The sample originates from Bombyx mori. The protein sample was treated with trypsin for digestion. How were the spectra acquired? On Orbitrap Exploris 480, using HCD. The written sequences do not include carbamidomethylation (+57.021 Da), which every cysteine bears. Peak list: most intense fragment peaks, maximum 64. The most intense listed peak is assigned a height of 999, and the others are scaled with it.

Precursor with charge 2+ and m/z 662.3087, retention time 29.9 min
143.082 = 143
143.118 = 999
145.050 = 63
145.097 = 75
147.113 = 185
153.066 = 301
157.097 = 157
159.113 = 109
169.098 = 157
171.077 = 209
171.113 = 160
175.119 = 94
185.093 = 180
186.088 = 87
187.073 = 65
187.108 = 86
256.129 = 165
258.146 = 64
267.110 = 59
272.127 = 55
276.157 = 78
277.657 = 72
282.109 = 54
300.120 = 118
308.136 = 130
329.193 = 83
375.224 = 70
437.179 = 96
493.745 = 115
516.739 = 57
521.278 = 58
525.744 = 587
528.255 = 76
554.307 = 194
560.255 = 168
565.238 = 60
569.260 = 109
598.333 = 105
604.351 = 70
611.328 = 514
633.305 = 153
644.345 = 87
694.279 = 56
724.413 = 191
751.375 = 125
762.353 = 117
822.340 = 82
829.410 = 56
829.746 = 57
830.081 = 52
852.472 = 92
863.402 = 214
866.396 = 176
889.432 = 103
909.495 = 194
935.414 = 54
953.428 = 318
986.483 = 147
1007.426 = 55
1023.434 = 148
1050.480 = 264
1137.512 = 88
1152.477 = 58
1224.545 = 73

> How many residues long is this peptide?
It contains 12 residues.

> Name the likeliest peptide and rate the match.
VSSPSDTEM[+15.9949]QVK
Certainty: 99%
Lower-ranked matches: nothing close

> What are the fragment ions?
147.113 -> y1 +K, 521.278 -> y4 +M[+15.9949]QV, 751.375 -> y6 +TE, 866.396 -> y7 +D, 953.428 -> y8 +S, 1050.480 -> y9 +P, 525.744 -> y9(2+), 1137.512 -> y10 +S, 569.260 -> y10(2+), 1224.545 -> y11 +S, 187.108 -> b2 +VS, 889.432 -> y8-CH4SO, 935.414 -> y8-H2O, 986.483 -> y9-CH4SO, 493.745 -> y9-CH4SO(2+), 516.739 -> y9-H2O(2+), 560.255 -> y10-H2O(2+), 169.098 -> b2-H2O, 256.129 -> b3-H2O, 159.113 -> a2, 272.127 -> int SSP, 282.109 -> int PSD-H2O, 300.120 -> int PSD

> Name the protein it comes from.
Phosphomannomutase (101737280, A0A8R2AK13), residues 233 to 244.

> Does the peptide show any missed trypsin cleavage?
None present.